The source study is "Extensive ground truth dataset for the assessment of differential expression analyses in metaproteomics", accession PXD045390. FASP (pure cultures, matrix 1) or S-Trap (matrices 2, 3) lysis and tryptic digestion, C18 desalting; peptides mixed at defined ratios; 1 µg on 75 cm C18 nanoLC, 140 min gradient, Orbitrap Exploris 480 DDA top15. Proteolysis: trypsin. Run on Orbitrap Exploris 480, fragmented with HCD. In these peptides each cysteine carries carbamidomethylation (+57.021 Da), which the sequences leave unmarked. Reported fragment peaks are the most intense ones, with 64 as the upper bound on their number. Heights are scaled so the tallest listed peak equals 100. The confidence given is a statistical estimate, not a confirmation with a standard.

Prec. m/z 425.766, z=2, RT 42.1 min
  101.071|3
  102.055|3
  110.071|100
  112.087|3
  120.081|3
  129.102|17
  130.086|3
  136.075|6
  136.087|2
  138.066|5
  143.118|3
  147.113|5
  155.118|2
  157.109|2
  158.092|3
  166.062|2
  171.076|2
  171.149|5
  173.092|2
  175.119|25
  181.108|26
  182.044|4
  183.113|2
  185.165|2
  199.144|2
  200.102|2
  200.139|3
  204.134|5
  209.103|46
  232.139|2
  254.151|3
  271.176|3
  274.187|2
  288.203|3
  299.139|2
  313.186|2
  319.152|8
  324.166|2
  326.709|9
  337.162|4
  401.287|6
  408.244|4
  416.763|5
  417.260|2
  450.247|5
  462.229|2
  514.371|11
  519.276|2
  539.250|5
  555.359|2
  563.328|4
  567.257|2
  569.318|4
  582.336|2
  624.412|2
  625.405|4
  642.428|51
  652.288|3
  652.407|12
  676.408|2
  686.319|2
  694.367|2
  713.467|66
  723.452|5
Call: HAQIILR
Probability: 99%
Modifications: none
Formula: C38H67N13O9
Theoretical neutral mass: 849.5185 Da
Share of listed intensity explained: 72%
Bonds covered: 6 of 6
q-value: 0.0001
Measured neutral mass: 849.517 Da
Labelled peaks: 110.071 imm(H), 713.467 y6, 642.428 y5, 209.103 b2, 181.108 a2, 175.119 y1, 514.371 y4, 319.152 b3-H2O, 401.287 y3, 416.763 precursor-H2O++, 450.247 b4, 337.162 b3, 563.328 b5, 625.405 y5-NH3, 112.087 imm(R-NH3), 158.092 y1-NH3, 101.071 imm(Q), 271.176 y2-NH3, 288.203 y2, 200.102 int. AQ, 676.408 b6, 313.186 int. AQI, 157.109 y1-H2O